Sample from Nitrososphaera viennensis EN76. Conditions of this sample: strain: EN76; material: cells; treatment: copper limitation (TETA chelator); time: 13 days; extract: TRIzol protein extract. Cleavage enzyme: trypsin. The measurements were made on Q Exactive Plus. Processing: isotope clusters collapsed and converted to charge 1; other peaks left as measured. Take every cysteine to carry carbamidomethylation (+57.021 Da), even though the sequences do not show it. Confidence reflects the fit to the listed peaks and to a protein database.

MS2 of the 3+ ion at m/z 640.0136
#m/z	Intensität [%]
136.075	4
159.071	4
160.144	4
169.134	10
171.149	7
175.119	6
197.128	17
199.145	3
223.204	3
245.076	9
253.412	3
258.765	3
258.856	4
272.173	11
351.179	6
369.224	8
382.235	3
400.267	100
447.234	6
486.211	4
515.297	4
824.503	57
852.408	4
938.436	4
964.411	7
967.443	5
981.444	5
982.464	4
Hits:
- [+43.0058]-HGILCIDELPVLDPRK (35%)
Peak assignments:
400.267	y3
515.297	y4
824.503	y7
351.179	b3
852.408	b7
981.444	b8
169.134	int(PV-CO)
197.128	int(PV)
245.076	int(DE)